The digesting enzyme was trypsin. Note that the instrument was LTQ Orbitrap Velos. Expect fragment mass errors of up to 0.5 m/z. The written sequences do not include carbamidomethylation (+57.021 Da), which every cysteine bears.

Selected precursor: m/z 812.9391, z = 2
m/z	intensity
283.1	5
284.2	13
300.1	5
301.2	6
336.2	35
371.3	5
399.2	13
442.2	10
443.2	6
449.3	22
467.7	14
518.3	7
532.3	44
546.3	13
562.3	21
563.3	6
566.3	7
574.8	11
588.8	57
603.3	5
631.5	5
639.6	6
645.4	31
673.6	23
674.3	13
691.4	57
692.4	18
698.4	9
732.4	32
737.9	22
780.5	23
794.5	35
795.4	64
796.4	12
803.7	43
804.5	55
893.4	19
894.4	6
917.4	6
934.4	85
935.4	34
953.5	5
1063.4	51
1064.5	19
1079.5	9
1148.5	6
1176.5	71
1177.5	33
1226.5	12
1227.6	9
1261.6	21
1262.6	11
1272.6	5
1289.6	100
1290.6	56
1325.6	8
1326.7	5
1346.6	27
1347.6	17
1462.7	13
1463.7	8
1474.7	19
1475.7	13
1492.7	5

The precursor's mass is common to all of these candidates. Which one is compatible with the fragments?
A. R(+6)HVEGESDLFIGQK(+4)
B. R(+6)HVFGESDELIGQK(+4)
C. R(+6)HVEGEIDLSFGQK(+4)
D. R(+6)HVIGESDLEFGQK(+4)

Answer: B
Matching b and y ions: 16 for A, 26 for B, 13 for C and 14 for D.

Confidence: secure, 99%
Matched peaks: 1289.6 = b(11) | 934.4 = b(8) | 1176.5 = b(10) | 691.4 = y(6) | 588.8 = b(10)++ | 1290.6 = b(11) iso1 | 1063.4 = b(9) | 532.3 = b(9)++ | 803.7 = precursor-H2O++ | 336.2 = y(3) | 935.4 = b(8) iso1 | 1177.5 = b(10) iso1 | 732.4 = b(6) | 645.4 = b(11)++ | 1346.6 = b(12) | 449.3 = y(4) | 737.9 = b(13)++ | 1261.6 = a(11) | 562.3 = y(5) | 1064.5 = b(9) iso1 | 893.4 = y(8) | 1474.7 = b(13) | 692.4 = y(6) iso1 | 1347.6 = b(12) iso1 | 467.7 = b(8)++ | 1462.7 = y(13) | 399.2 = b(3) | 1475.7 = b(13) iso1 | 546.3 = b(4) | 1226.5 = y(11) | 1079.5 = y(10) | 1227.6 = y(11) iso1 | 1325.6 = y(12) | 1463.7 = y(13) iso1 | 518.3 = a(4) | 917.4 = b(8)-NH3 | 1148.5 = a(10) | 563.3 = y(5) iso1 | 894.4 = y(8) iso1 | 300.1 = b(2) | 283.1 = b(2)-NH3 | 1272.6 = b(11)-NH3 | 603.3 = b(5) | 371.3 = a(3) | 1326.7 = y(12) iso1